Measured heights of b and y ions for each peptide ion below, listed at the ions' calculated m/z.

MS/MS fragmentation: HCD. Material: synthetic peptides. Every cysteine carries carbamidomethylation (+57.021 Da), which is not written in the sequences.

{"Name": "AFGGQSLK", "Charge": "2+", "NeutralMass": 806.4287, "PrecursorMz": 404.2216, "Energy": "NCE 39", "ms2": [[147.11, 41, "y1"], [219.11, 11, "b2"], [260.20, 30, "y2"], [347.23, 44, "y3"], [475.29, 4, "y4"], [532.31, 15, "y5"], [589.33, 100, "y6"], [736.40, 6, "y7"]]}

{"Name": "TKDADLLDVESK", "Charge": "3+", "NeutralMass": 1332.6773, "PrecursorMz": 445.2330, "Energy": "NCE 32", "ms2": [[147.11, 17, "y1"], [230.15, 9, "b2"], [231.63, 1, "y4²⁺"], [234.14, 57, "y2"], [266.12, 5, "b5²⁺"], [345.18, 37, "b3"], [345.69, 1, "y6²⁺"], [363.19, 22, "y3"], [416.21, 3, "b4"], [462.26, 26, "y4"], [531.24, 42, "b5"], [577.28, 100, "y5"], [644.33, 49, "b6"], [690.37, 21, "y6"], [757.41, 1, "b7"], [872.44, 3, "b8"]]}

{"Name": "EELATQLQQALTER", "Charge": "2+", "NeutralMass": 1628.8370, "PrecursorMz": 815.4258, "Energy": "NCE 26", "ms2": [[175.12, 100, "y1"], [259.09, 55, "b2"], [304.16, 21, "y2"], [372.18, 52, "b3"], [405.21, 41, "y3"], [443.21, 22, "b4"], [518.29, 23, "y4"], [589.33, 49, "y5"], [686.38, 25, "y12²⁺"], [845.45, 72, "y7"], [958.53, 67, "y8"], [1086.59, 70, "y9"], [1187.64, 51, "y10"]]}

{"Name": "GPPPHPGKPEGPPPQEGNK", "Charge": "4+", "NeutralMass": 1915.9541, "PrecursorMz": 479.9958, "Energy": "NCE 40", "ms2": [[147.11, 18, "y1"], [155.08, 92, "b2"], [252.13, 12, "b3"], [261.16, 13, "y2"], [318.18, 26, "y3"], [332.18, 38, "b10³⁺"], [336.67, 6, "y6²⁺"], [349.19, 9, "b4"], [383.53, 10, "b12³⁺"], [385.20, 18, "y7²⁺"], [433.72, 16, "y8²⁺"], [447.22, 36, "y4"], [486.25, 22, "b5"], [497.76, 51, "b10²⁺"], [523.60, 10, "y15³⁺"], [526.27, 6, "b11²⁺"], [574.80, 10, "b12²⁺"], [575.28, 21, "y5"], [575.28, 21, "y11²⁺"], [588.30, 12, "y17³⁺"], [639.33, 6, "y12²⁺"], [672.33, 80, "y6"], [716.36, 48, "y14²⁺"], [768.42, 8, "b8"], [769.38, 100, "y7"], [800.40, 11, "b16²⁺"], [866.44, 22, "y8"], [923.46, 25, "y9"], [994.51, 7, "b10"], [1052.50, 6, "y10"], [1149.55, 21, "y11"]]}

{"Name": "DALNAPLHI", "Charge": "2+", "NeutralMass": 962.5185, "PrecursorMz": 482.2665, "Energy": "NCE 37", "ms2": [[132.10, 2, "y1"], [187.07, 39, "b2"], [240.15, 2, "y4²⁺"], [269.16, 100, "y2"], [300.16, 4, "b3"], [382.24, 10, "y3"], [479.30, 39, "y4"], [485.24, 2, "b5"], [550.33, 16, "y5"], [664.38, 15, "y6"], [777.46, 4, "y7"]]}

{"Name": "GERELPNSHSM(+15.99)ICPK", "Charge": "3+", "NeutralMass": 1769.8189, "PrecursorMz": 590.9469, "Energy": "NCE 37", "ms2": [[147.11, 72, "y1"], [187.07, 21, "b2"], [244.17, 100, "y2"], [341.68, 26, "b6²⁺"], [404.20, 43, "y3"], [472.22, 33, "b4"], [510.75, 28, "b9²⁺"], [554.26, 49, "b10²⁺"], [585.30, 95, "b5"], [627.78, 44, "b11²⁺"], [684.32, 18, "b12²⁺"], [751.35, 24, "y6"], [796.39, 40, "b7"], [883.43, 49, "b8"]]}

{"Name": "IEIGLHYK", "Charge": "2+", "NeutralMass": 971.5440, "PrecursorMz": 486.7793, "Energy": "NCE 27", "ms2": [[147.11, 3, "y1"], [243.13, 79, "b2"], [309.17, 1, "y5²⁺"], [310.18, 8, "y2"], [332.19, 1, "b6²⁺"], [356.22, 2, "b3"], [365.72, 12, "y6²⁺"], [413.24, 2, "b4"], [413.73, 1, "b7²⁺"], [430.24, 5, "y7²⁺"], [447.24, 9, "y3"], [526.32, 1, "b5"], [560.32, 4, "y4"], [617.34, 42, "y5"], [663.38, 3, "b6"], [730.42, 100, "y6"], [826.45, 1, "b7"], [859.47, 35, "y7"]]}

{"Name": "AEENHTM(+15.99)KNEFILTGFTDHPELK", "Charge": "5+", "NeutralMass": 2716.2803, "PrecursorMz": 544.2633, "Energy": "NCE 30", "ms2": [[147.11, 31, "y1"], [201.09, 39, "b2"], [243.65, 3, "y4²⁺"], [260.20, 48, "y2"], [312.18, 13, "y5²⁺"], [382.19, 5, "y10³⁺"], [389.24, 3, "y3"], [420.22, 21, "y7²⁺"], [449.86, 6, "b11³⁺"], [486.29, 52, "y4"], [493.75, 29, "y8²⁺"], [506.60, 4, "y13³⁺"], [522.26, 61, "y9²⁺"], [536.23, 6, "b9²⁺"], [572.79, 100, "y10²⁺"], [581.23, 6, "b5"], [600.75, 20, "b10²⁺"], [623.35, 19, "y5"], [629.33, 50, "y11²⁺"], [630.33, 13, "y16³⁺"], [674.29, 57, "b11²⁺"], [679.34, 6, "y17³⁺"], [685.87, 12, "y12²⁺"], [730.83, 30, "b12²⁺"], [738.38, 18, "y6"], [759.40, 8, "y13²⁺"], [829.31, 7, "b7"], [839.43, 30, "y7"], [986.49, 7, "y8"], [1043.52, 18, "y9"], [1144.56, 9, "y10"]]}

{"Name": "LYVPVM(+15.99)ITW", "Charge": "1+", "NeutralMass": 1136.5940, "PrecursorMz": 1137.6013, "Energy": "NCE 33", "ms2": [[205.10, 10, "y1"], [277.15, 100, "b2"], [306.14, 62, "y2"], [376.22, 25, "b3"], [419.23, 6, "y3"], [473.28, 27, "b4"], [566.26, 24, "y4"], [572.34, 11, "b5"], [665.33, 3, "y5"], [719.38, 17, "b6"], [762.39, 69, "y6"], [832.46, 5, "b7"], [861.45, 13, "y7"]]}

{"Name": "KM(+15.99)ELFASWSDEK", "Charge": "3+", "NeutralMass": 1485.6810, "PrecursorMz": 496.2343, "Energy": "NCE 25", "ms2": [[147.11, 18, "y1"], [276.16, 28, "y2"], [332.65, 21, "y5²⁺"], [333.17, 6, "b5²⁺"], [368.69, 10, "b6²⁺"], [376.17, 22, "y6²⁺"], [391.18, 14, "y3"], [405.18, 7, "b3"], [411.69, 4, "y7²⁺"], [412.20, 7, "b7²⁺"], [478.21, 100, "y4"], [518.26, 70, "b4"], [664.29, 81, "y5"], [665.33, 78, "b5"], [736.37, 50, "b6"], [751.33, 97, "y6"], [822.36, 38, "y7"], [823.40, 25, "b7"]]}